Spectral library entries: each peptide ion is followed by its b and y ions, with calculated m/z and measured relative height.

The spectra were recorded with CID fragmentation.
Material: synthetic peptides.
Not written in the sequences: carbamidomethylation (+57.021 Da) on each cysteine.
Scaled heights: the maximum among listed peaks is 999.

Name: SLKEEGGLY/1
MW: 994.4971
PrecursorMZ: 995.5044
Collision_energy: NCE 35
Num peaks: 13
295.1652 3 y2
329.2183 29 b3
352.1867 5 y3
409.2082 9 y4
458.2609 182 b4
538.2507 24 y5
587.3035 229 b5
644.3250 94 b6
667.2933 117 y6
701.3464 117 b7
795.3883 396 y7
814.4305 999 b8
908.4724 14 y8

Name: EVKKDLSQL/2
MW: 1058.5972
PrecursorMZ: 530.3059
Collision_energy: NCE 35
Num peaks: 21
229.1183 72 b2
243.1577 147 b4++
260.1605 117 y2
300.6712 3 b5++
347.1925 162 y3
352.2029 2 y6++
357.2133 33 b3
400.7292 165 b7++
416.2504 431 y7++
460.2766 88 y4
464.7585 641 b8++
465.7846 999 y8++
485.3082 77 b4
575.3035 32 y5
600.3351 48 b5
703.3985 301 y6
713.4192 106 b6
800.4512 80 b7
831.4935 218 y7
928.5098 30 b8
930.5618 8 y8

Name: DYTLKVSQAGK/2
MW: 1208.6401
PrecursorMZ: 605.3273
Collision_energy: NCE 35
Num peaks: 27
204.1343 53 y2
275.1714 75 y3
279.0975 120 b2
295.1689 1 y6++
311.1658 1 b5++
359.2163 60 y7++
380.1452 277 b3
403.2299 37 y4
404.2160 7 b7++
415.7584 62 y8++
466.2822 526 y9++
468.2453 4 b8++
490.2620 401 y5
493.2293 47 b4
503.7638 2 b9++
532.2745 4 b10++
547.8138 999 y10++
589.3304 610 y6
621.3243 19 b5
717.4254 603 y7
720.3926 168 b6
807.4247 45 b7
830.5094 305 y8
931.5571 187 y9
935.4833 36 b8
1006.5204 48 b9
1063.5419 38 b10

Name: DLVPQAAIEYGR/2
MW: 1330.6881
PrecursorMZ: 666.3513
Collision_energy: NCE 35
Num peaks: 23
229.1183 123 b2
232.1404 9 y2
328.1867 191 b3
354.6874 1 y6++
395.2037 36 y3
425.2395 4 b4
454.2352 4 y8++
502.7616 17 y9++
524.2463 78 y4
552.2958 188 y10++
624.3351 40 b6
637.3304 57 y5
695.3723 33 b7
708.3675 56 y6
779.4046 57 y7
808.4564 64 b8
907.4632 14 y8
937.4989 30 b9
1004.5160 999 y9
1100.5623 24 b10
1103.5844 32 y10
1157.5837 7 b11
1216.6685 1 y11

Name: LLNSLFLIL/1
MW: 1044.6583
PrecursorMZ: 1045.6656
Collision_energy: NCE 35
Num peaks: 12
341.2183 21 b3
358.2700 13 y3
428.2504 54 b4
505.3384 40 y4
541.3344 173 b5
618.4225 57 y5
688.4028 644 b6
705.4545 39 y6
801.4869 999 b7
819.4974 22 y7
914.5710 615 b8
932.5815 12 y8

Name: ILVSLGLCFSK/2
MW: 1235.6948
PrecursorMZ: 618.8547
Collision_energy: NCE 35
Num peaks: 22
227.1754 265 b2
234.1448 33 y2
326.2438 125 b3
356.1783 3 y6++
381.2133 93 y3
413.2758 99 b4
456.2364 2 y8++
505.7706 239 y9++
526.3599 341 b5
541.2439 236 y4
562.3126 53 y10++
583.3813 83 b6
654.3279 143 y5
696.4655 98 b7
711.3494 999 y6
824.4335 177 y7
856.4961 67 b8
911.4655 624 y8
1003.5645 52 b9
1010.5339 787 y9
1090.5966 72 b10
1123.6180 27 y10

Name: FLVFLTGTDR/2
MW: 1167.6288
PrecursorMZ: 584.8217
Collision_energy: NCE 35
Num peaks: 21
175.1190 9 y1
261.1598 517 b2
275.1350 2 y5++
290.1459 31 y2
360.2282 425 b3
391.1936 86 y3
405.2112 13 y7++
448.2150 605 y4
454.7455 117 y8++
507.2966 157 b4
511.2875 9 y9++
549.2627 695 y5
620.3807 313 b5
662.3468 444 y6
721.4283 281 b6
778.4498 46 b7
809.4152 999 y7
879.4974 22 b8
908.4836 728 y8
994.5244 19 b9
1021.5677 12 y9

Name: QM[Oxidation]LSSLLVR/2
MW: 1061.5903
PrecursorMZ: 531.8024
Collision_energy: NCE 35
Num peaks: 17
175.1190 350 y1
274.1874 675 y2
276.1013 120 b2
294.1974 6 y5++
387.2714 895 y3
389.1853 72 b3
394.2554 46 y7++
467.7731 56 y8++
476.2173 39 b4
500.3555 511 y4
563.2494 3 b5
587.3875 897 y5
674.4196 999 y6
676.3334 25 b6
787.5036 725 y7
888.4859 35 b8
934.5390 8 y8